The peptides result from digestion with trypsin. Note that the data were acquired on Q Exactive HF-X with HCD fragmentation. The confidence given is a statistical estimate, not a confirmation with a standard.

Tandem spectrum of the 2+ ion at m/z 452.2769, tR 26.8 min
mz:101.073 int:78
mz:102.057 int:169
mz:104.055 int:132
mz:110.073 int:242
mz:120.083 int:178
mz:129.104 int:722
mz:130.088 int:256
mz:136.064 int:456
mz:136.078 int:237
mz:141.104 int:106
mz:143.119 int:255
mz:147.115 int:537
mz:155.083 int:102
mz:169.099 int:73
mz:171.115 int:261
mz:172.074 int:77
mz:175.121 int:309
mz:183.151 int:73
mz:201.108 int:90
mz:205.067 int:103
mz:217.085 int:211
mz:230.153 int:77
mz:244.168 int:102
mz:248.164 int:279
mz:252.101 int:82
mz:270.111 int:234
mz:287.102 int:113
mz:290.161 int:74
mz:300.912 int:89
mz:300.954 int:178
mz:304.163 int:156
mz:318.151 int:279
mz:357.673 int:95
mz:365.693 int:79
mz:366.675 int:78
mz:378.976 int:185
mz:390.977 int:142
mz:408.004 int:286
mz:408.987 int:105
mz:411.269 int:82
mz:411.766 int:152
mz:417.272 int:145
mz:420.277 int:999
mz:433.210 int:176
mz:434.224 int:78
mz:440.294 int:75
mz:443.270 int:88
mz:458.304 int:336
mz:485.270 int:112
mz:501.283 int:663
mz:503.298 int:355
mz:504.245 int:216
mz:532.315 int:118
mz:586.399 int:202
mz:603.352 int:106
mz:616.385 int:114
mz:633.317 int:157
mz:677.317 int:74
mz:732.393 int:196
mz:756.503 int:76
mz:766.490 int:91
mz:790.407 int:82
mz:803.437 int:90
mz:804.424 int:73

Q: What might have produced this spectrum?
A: M[Oxidation]GIKPITK, confident

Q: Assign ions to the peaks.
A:
- 104.055: immonium M
- 129.104: y1-H2O
- 130.088: y1-NH3
- 147.115: y1
- 205.067: b2
- 230.153: y2-H2O
- 248.164: y2
- 290.161: a3
- 318.151: b3
- 420.277: parent-CH4SO²⁺
- 440.294: y4-H2O
- 443.270: parent-H2O²⁺
- 458.304: y4
- 586.399: y5
- 756.503: y7

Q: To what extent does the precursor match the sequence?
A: Error +14.7 ppm vs. calculated m/z 452.2702.

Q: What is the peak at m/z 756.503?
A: The ion at m/z 756.503 is y7, corresponding to the last 7 residues (GIKPITK), charge 1+.